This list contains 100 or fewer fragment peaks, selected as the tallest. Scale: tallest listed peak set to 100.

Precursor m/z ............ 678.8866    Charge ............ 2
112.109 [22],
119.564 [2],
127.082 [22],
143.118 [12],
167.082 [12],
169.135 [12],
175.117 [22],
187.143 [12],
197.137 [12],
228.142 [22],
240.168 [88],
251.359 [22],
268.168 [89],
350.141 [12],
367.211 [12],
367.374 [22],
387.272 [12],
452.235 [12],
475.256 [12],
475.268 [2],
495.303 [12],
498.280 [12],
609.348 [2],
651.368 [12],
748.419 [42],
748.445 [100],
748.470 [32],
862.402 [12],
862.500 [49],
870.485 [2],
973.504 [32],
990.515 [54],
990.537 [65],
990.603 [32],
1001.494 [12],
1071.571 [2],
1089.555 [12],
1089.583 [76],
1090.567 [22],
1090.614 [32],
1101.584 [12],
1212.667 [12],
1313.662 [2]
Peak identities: y1 +R (175.117), y3 +IV (387.272), y5 +TY (651.368), y6 +P (748.445), y7 +N (862.500), y8 +Q (990.537), y9 +V (1089.583), b2 +[Delta:H(2)C(2)]-QI (268.168), b4 +VQ (495.303), b5 +N (609.348), y8-NH3 (973.504), y9-H2O (1071.571), a1 (127.082), a2 (240.168), internal PTYI (475.256)
Ranking:
1) [Delta:H(2)C(2)]-QIVQNPTYIVR (0.85)
Modified residues: an acetaldehyde adduct on the N-terminus
Precursor mass error: +1.9 ppm
Explained intensity: 56%
Backbone bonds with an ion: 7 of 10
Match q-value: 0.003
Order not fixed by the main ion series: Q1-I2, T7-Y8, I9-V10

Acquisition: Sample origin: Vitis vinifera. Proteins were subjected to digestion with trypsin. Acquisition was done on TripleTOF 6600.